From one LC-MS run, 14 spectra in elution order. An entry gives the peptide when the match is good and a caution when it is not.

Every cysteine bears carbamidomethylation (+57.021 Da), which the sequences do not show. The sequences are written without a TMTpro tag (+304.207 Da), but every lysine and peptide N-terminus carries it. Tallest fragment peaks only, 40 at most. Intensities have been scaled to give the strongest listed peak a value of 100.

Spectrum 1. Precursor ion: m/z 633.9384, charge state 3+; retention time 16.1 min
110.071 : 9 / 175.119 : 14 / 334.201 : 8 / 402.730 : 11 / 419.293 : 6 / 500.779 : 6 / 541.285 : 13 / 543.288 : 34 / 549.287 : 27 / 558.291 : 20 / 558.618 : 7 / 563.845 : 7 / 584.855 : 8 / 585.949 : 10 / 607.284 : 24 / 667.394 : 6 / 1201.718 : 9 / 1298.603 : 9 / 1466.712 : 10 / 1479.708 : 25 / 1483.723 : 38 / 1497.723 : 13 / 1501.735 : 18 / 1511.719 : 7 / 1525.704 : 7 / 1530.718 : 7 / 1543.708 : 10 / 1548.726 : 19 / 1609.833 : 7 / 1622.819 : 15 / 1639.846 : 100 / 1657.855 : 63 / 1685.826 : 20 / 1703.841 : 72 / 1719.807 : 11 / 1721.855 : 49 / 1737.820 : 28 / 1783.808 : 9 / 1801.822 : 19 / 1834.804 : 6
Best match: RHS[Phospho]HSHS[Phospho]PM[Oxidation]STR [uncertain] / RHS[Phospho]HSHSPM[Oxidation]S[Phospho]TR [outside chance] / RHS[Phospho]HS[Phospho]HSPM[Oxidation]STR [outside chance] / RHS[Phospho]HSHSPM[Oxidation]ST[Phospho]R [outside chance]
The fragments leave the site open.
Protein: Transformer-2 protein homolog beta (Tra2b, P62997) | Species: Rattus norvegicus
Matched peaks (top candidate): immonium H (110.07), y1 (175.12), b3-H3PO4²⁺ (334.20), b4-H3PO4²⁺ (402.73), y5-CH4SO (543.29), y5 (607.28), b3-H3PO4 (667.39)

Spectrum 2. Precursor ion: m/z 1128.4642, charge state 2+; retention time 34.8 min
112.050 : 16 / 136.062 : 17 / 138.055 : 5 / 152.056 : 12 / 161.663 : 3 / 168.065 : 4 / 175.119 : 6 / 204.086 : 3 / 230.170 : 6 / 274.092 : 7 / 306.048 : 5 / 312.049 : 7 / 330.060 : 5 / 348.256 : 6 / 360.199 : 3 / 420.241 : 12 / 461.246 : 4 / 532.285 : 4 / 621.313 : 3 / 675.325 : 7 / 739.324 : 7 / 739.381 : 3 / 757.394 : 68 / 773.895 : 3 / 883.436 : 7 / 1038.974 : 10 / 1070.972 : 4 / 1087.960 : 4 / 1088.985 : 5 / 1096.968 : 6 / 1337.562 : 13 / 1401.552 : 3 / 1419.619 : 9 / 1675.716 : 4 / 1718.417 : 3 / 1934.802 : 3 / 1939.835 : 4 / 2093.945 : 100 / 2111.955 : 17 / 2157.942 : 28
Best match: DGM[Oxidation]DTSCSTGS[Phospho]PGAATANR [probable]
Chemical formula: C77[13C]7H140N25[15N]2O39PS2 | Precursor mass error: -0.8 ppm | Backbone bonds with an ion: 7 of 18 | Protein: Sphingosine 1-phosphate receptor 5 (S1pr5, Q9JKM5) | Species: Rattus norvegicus | Order not fixed by the main ion series: G2-D4, T5-S11, P12-A14, A17-N18
Matched peaks: y1 (175.12), y3 (360.20), b1 (420.24), y4 (461.25), y5 (532.29), b4-CH4SO (675.33), b4 (739.32), y8-H2O (739.38), y8 (757.39), y10-H3PO4 (883.44), b11-H3PO4 (1401.55), y15-H3PO4 (1419.62)

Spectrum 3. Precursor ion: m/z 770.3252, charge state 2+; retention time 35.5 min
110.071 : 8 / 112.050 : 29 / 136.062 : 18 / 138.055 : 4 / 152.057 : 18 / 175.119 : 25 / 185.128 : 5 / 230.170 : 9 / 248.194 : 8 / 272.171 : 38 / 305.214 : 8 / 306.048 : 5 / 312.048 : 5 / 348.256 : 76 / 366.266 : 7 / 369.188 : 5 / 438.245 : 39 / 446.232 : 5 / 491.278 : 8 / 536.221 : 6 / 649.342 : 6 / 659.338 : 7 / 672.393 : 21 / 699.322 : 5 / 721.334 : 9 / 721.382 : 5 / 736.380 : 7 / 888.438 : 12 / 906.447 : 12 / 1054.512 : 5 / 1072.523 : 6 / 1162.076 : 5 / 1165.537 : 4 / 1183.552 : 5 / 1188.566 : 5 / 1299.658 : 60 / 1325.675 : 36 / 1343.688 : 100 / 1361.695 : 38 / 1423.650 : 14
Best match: ADSASTS[Phospho]PS[Phospho]PR [probable]
Chemical formula: C50[13C]7H97N15[15N]2O28P2 | Precursor mass error: +1.2 ppm | Backbone bonds with an ion: 6 of 10 | Protein: G protein-regulated inducer of neurite outgrowth 1 (Gprin1, A0A8I6AJM0) | Species: Rattus norvegicus | Order not fixed by the main ion series: A1-D2, S3-A4, T6-S7, P8-S9
Matched peaks: y1 (175.12), y2 (272.17), whole tag (305.21), a1 (348.26), y4-H3PO4 (438.25), b2 (491.28), y4 (536.22), b4 (649.34), parent-H3PO4²⁺ (721.33), b5 (736.38), b7-H3PO4 (906.45)

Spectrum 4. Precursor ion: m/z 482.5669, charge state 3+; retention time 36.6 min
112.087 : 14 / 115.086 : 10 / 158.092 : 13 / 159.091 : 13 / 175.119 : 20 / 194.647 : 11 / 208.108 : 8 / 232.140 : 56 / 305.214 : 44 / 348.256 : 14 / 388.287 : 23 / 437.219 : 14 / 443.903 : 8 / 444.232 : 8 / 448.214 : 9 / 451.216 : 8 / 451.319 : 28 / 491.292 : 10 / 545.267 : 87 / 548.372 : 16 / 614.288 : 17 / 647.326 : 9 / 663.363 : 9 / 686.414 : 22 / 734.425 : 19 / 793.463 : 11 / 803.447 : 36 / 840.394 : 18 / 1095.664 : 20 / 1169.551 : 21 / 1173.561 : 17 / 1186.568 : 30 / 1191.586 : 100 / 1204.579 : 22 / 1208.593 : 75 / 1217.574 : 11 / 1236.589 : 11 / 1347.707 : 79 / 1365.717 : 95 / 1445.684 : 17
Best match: WSRS[Phospho]PSEGR [secure]
Chemical formula: C52[13C]7H94N17[15N]2O21P | Precursor mass error: +0.3 ppm | Backbone bonds with an ion: 6 of 8 | Order not fixed by the main ion series: S2-R3, S6-E7
Matched peaks: immonium R-NH3 (112.09), y1-NH3 (158.09), immonium W (159.09), y1 (175.12), y2 (232.14), whole tag (305.21), y4 (448.21), b4²⁺ (451.22), b1 (491.29), y5 (545.27), y6-H3PO4 (614.29), b3 (734.43), b4-H3PO4 (803.45), parent (1445.68)

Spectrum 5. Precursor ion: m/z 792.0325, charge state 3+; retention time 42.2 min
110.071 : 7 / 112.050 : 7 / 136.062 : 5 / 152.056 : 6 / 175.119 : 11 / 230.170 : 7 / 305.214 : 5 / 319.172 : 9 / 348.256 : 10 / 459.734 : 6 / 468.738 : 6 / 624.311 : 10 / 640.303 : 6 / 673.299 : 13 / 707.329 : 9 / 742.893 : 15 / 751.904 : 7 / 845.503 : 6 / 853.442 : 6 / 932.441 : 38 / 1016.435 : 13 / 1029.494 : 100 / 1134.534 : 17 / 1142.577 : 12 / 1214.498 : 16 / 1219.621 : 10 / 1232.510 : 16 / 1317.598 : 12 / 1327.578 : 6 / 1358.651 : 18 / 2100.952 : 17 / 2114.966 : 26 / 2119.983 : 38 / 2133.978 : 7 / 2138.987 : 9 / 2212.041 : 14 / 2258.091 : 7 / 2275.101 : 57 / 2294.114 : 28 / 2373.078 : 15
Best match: GSRS[Phospho]EDSELPPQTASEGSR [uncertain] / GS[Phospho]RSEDSELPPQTASEGSR [uncertain]
The fragments leave the site open.
Protein: SH3 and PX domains 2A (Sh3pxd2a, A0ABK0LP68) | Species: Rattus norvegicus
Matched peaks (top candidate): y1 (175.12), whole tag (305.21), y3 (319.17), b6-H3PO4²⁺ (459.73), b9-H3PO4²⁺ (624.31), b9²⁺ (673.30), y7 (707.33), y9 (932.44), b6 (1016.44), y10 (1029.49), b8-H3PO4 (1134.53), y11 (1142.58), b8-H2O (1214.50), b8 (1232.51), b9-H2O (1327.58), y13 (1358.65)

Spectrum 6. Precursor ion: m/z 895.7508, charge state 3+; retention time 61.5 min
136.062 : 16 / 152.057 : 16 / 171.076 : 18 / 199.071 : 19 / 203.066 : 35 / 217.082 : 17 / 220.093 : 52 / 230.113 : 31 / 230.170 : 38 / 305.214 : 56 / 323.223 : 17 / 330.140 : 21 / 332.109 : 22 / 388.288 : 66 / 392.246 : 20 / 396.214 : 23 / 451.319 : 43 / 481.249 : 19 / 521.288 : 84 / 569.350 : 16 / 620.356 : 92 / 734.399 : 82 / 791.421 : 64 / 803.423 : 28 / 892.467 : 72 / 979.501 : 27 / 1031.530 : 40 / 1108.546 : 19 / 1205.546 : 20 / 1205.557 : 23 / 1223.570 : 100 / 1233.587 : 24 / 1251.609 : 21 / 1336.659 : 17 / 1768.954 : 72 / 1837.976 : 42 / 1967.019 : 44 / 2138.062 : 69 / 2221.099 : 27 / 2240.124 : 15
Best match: SEVNGTSEDIKS[Phospho]EGDTQSN [favoured] / SEVNGTSEDIKSEGDT[Phospho]QSN [outside chance]
The fragments leave the site open.
Protein: Luc7-like protein (A0ABK0LUQ5) | Species: Rattus norvegicus
Matched peaks (top candidate): internal SE-H2O (199.07), y2-NH3 (203.07), internal SE (217.08), y2 (220.09), internal TQ (230.11), whole tag (305.21), y3-H2O (330.14), internal SED (332.11), b1 (392.25), b2 (521.29), b3 (620.36), b4 (734.40), b5 (791.42), b6 (892.47), b7 (979.50), b8 (1108.55), b9-H2O (1205.56), b9 (1223.57), b17²⁺ (1233.59), y9-H3PO4 (1251.61), b10 (1336.66), b11 (1768.95), b12-H3PO4 (1837.98), b13-H3PO4 (1967.02), b16-H3PO4 (2240.12)

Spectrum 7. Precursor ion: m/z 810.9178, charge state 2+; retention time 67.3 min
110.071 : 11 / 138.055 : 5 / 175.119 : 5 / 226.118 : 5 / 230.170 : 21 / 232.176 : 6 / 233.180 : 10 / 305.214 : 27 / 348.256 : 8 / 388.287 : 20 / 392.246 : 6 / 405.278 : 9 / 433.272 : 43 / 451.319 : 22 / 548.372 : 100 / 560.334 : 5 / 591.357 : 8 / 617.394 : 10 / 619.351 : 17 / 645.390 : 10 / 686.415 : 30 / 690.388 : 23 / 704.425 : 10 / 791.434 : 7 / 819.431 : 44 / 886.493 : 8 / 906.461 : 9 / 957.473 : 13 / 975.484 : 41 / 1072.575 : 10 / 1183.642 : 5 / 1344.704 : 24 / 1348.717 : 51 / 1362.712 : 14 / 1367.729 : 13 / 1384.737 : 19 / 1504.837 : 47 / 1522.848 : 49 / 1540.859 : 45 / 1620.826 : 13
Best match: QWAESS[Phospho]PK [secure]
Chemical formula: C57[13C]14H112N13[15N]4O23P | Precursor mass error: +0.3 ppm | Backbone bonds with an ion: 7 of 7 | Protein: Tensin 3 (Tns3, A0A8I6A502) | Species: Rattus norvegicus | Order not fixed by the main ion series: none
Matched peaks: whole tag (305.21), a1 (405.28), b1 (433.27), y1 (451.32), y2 (548.37), a2 (591.36), y3-H3PO4 (617.39), b2 (619.35), b3 (690.39), y4-H3PO4 (704.43), a4 (791.43), b4 (819.43), b5 (906.46), b6-H3PO4 (975.48), parent (1620.83)

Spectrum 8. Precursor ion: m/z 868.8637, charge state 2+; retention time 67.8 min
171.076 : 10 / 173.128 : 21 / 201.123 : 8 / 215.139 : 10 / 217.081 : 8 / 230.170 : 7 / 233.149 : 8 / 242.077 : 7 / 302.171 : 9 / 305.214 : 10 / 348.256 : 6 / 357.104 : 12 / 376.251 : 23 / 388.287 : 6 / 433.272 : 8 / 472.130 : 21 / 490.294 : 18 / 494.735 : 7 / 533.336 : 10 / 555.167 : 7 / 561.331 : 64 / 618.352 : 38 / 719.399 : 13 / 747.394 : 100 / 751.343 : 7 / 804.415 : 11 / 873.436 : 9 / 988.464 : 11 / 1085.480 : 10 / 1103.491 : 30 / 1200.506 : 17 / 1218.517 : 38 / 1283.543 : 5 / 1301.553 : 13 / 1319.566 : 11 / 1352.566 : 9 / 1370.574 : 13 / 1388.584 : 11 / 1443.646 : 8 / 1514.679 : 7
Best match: AGGAGEGS[Phospho]DDDTSLT [secure]
Chemical formula: C59[13C]7H107N16[15N]2O34P | Precursor mass error: +1.0 ppm | Backbone bonds with an ion: 8 of 14 | Protein: StAR-related lipid transfer domain containing 10 (Stard10, Q5BJN1) | Species: Rattus norvegicus | Order not fixed by the main ion series: S8-S13, L14-T15
Matched peaks: internal SL-CO (173.13), internal SL (201.12), y2-H2O (215.14), internal DT (217.08), y2 (233.15), y3-H2O (302.17), whole tag (305.21), a1 (348.26), b1 (376.25), b2 (433.27), b3 (490.29), a4 (533.34), b4 (561.33), b5 (618.35), a6 (719.40), b6 (747.39), b7 (804.42), b8-H3PO4 (873.44), b9-H3PO4 (988.46), b10-H3PO4 (1103.49), b11-H3PO4 (1218.52), b12-H3PO4 (1319.57)

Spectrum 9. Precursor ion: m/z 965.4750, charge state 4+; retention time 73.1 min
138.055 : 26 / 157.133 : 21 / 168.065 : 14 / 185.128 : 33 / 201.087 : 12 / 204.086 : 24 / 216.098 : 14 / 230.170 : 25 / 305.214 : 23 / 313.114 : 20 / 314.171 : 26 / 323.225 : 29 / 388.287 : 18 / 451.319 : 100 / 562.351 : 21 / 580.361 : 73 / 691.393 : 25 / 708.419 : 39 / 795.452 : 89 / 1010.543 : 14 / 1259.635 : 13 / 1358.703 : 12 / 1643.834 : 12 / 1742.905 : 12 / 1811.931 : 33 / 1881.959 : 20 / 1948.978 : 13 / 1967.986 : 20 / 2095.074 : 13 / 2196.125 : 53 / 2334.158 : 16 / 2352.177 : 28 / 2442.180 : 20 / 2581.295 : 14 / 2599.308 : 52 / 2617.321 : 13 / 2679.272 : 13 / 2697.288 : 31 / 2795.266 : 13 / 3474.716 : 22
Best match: LAEAPSCSVSISHVGPIADSS[Phospho]PAGSSSQSQEK [uncertain] / LAEAPSCSVSISHVGPIADSSPAGSS[Phospho]SQSQEK [outside chance] / LAEAPSCSVSISHVGPIADSSPAGS[Phospho]SSQSQEK [outside chance] / LAEAPSCSVSISHVGPIADS[Phospho]SPAGSSSQSQEK [outside chance]
The fragments leave the site open.
Protein: PHD finger protein 24 (Phf24, A0A8I6GMB9) | Species: Rattus norvegicus
Matched peaks (top candidate): internal IA-CO (157.13), internal IA (185.13), internal AE (201.09), internal SQ (216.10), whole tag (305.21), y1 (451.32), y2-H2O (562.35), y2 (580.36), y3-NH3 (691.39), y3 (708.42), y4 (795.45), y6 (1010.54), b13 (1643.83), b14 (1742.91), b19 (2196.13), b21-H3PO4 (2352.18)

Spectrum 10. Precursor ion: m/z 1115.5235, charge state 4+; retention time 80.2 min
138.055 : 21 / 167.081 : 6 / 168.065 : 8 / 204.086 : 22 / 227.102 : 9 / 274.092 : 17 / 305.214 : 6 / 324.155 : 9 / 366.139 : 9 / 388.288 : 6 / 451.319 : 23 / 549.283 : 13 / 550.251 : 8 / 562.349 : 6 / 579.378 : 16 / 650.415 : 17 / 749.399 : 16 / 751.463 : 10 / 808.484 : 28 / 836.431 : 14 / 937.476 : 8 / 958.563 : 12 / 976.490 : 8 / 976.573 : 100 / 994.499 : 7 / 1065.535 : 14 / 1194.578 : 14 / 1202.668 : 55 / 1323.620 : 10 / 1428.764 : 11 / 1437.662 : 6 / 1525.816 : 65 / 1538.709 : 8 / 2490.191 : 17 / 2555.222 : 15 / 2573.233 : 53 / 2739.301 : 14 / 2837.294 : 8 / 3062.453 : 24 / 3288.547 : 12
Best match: EDSLSTGAEENTSNSTEKT[Phospho]PS[Phospho]PPEPEPAGTAQK [outside chance] / EDSLSTGAEENTS[Phospho]NSTEKTPS[Phospho]PPEPEPAGTAQK [outside chance] / EDSLSTGAEENTSNS[Phospho]TEKTPS[Phospho]PPEPEPAGTAQK [outside chance] / EDSLSTGAEENTS[Phospho]NSTEKT[Phospho]PSPPEPEPAGTAQK [outside chance]
The fragments leave the site open.
Matched peaks (top candidate): internal PE (227.10), whole tag (305.21), internal PPE (324.16), y1 (451.32), b2 (549.28), internal PPEPE (550.25), y2-NH3 (562.35), y2 (579.38), y3 (650.42), b4 (749.40), y4 (751.46), y5 (808.48), b5 (836.43), b6 (937.48), y7-H2O (958.56), b7-H2O (976.49), y7 (976.57), b7 (994.50), b8 (1065.54), b9 (1194.58), y9 (1202.67), b10 (1323.62), y11 (1428.76), b11 (1437.66), y12 (1525.82), b12 (1538.71)

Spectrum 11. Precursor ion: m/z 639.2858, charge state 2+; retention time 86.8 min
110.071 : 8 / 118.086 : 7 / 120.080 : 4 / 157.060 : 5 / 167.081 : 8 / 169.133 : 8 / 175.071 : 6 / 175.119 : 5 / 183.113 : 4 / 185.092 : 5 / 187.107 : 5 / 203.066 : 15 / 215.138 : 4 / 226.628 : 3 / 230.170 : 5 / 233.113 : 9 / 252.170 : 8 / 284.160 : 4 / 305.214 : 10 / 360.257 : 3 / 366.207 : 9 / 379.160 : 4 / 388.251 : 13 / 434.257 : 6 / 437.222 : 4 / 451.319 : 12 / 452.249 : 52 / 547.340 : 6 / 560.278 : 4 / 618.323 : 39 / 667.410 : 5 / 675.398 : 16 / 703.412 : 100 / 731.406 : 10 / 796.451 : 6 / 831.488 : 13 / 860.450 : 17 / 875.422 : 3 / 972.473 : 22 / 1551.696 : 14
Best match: M[Oxidation]PS[Phospho]IESDV [secure]
Chemical formula: C44[13C]7H86N9[15N]2O22PS | Precursor mass error: -1.0 ppm | Backbone bonds with an ion: 3 of 7 | Protein: Glutamate receptor ionotropic, NMDA 2A (Grin2a, Q00959) | Species: Rattus norvegicus | Order not fixed by the main ion series: P2-S6
Matched peaks: y1 (118.09), y2 (233.11), whole tag (305.21), b1 (452.25), b3-H3PO4 (618.32), b4-H3PO4 (731.41), b5-H3PO4 (860.45)

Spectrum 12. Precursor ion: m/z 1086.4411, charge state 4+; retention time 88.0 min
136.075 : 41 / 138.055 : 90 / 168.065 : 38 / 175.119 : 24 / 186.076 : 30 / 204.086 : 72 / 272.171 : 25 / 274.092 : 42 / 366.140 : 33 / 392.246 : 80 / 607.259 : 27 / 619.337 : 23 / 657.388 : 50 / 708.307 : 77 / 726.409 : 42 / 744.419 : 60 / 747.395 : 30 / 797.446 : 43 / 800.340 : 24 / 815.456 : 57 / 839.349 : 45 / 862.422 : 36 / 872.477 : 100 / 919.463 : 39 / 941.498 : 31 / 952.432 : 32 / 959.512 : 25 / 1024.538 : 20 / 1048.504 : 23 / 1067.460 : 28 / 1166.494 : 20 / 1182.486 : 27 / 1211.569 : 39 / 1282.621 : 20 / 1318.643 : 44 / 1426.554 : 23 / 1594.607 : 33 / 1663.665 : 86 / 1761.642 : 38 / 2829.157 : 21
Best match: SPPASAGSTEEPTGSGEAAEAS[Phospho]PEPS[Phospho]ADEDDLMTCSNAR [favoured] / SPPASAGSTEEPTGS[Phospho]GEAAEASPEPS[Phospho]ADEDDLMTCSNAR [outside chance] / SPPASAGSTEEPT[Phospho]GSGEAAEASPEPS[Phospho]ADEDDLMTCSNAR [outside chance]
The fragments leave the site open.
Protein: Apical junction component 1 homolog (Ajm1, D3ZTF0) | Species: Rattus norvegicus
Matched peaks (top candidate): y1 (175.12), b1 (392.25), y5 (607.26), b4 (657.39), y6 (708.31), b5-H2O (726.41), b5 (744.42), b6-H2O (797.45), b6 (815.46), y7 (839.35), b7 (872.48), b8-H2O (941.50), y8 (952.43), b8 (959.51), y9 (1067.46), y10 (1182.49), b11 (1318.64), y12 (1426.55), y15-H3PO4 (1663.67), y15 (1761.64)

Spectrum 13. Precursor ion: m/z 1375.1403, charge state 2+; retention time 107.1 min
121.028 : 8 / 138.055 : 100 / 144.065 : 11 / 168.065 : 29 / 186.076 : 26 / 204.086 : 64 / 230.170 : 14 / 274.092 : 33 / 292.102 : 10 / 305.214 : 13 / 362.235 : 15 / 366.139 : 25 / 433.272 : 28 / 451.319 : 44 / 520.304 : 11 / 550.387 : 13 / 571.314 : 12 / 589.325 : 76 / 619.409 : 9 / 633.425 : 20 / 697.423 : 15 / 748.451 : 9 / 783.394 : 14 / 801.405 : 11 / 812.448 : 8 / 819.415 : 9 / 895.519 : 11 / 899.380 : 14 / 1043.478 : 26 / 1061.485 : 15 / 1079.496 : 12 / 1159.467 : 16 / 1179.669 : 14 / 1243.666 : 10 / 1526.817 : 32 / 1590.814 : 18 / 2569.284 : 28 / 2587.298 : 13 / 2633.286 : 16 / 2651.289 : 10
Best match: GASS[Phospho]PDMEPSYGGGLFDM[Oxidation]VK [secure]
Chemical formula: C104[13C]14H184N23[15N]4O41PS2 | Precursor mass error: -0.5 ppm | Backbone bonds with an ion: 10 of 19 | Protein: Auxilin (Dnajc6, A0A8I6AMT9) | Species: Rattus norvegicus | Order not fixed by the main ion series: S4-D6, M7-E8, P9-Y11, G12-F16
Matched peaks: whole tag (305.21), b1 (362.24), b2 (433.27), y1 (451.32), b3 (520.30), y2 (550.39), b4-H3PO4 (589.33), y3-CH4SO (633.43), y3 (697.42), y4-CH4SO (748.45), b6-H3PO4 (801.41), y4 (812.45), y5-CH4SO (895.52), b6 (899.38), b8-H3PO4 (1061.49), b8 (1159.47), y9-CH4SO (1179.67), y9 (1243.67), y12-CH4SO (1526.82), y12 (1590.81)

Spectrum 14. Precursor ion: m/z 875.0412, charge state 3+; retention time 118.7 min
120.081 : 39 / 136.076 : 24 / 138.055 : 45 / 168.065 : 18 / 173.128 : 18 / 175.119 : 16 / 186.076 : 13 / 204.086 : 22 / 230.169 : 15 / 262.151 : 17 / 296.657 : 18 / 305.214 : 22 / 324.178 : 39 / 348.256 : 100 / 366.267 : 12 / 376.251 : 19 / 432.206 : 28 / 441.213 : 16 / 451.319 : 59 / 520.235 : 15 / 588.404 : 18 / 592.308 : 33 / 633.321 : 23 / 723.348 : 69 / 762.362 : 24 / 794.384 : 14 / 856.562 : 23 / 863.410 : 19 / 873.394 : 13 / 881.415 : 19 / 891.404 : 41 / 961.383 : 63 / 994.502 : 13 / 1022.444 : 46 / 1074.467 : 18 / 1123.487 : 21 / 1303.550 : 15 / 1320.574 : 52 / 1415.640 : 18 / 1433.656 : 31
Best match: AM[Oxidation]S[Phospho]MASILT[Phospho]NTMEELEESR [probable]
Chemical formula: C94[13C]7H174N24[15N]2O44P2S3 | Precursor mass error: +1.0 ppm | Backbone bonds with an ion: 9 of 18 | Order not fixed by the main ion series: M2-N10
Matched peaks: y1 (175.12), y2 (262.15), whole tag (305.21), a1 (348.26), b1 (376.25), y4 (520.24), b3-H3PO4 (592.31), y5 (633.32), b4-H3PO4 (723.35), y6 (762.36), b5-H3PO4 (794.38), y7-H2O (873.39), b6-H3PO4 (881.42), y7 (891.40), b6-H2O (961.38), b7-H3PO4 (994.50), y8 (1022.44), b7-H2O (1074.47), y9 (1123.49), y11-H3PO4 (1320.57), y12-H3PO4 (1433.66)

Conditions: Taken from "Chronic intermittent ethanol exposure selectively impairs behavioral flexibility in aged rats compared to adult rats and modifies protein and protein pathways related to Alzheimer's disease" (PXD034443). Sampled organism(s): Rattus norvegicus. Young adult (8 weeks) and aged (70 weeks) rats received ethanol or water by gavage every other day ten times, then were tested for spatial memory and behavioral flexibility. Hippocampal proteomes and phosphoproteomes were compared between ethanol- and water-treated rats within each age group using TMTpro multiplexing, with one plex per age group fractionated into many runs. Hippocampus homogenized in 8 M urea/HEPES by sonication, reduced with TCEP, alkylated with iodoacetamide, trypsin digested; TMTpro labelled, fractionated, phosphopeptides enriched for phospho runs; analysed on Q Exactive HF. Digestion protease: trypsin. Source instrument: Q Exactive HF.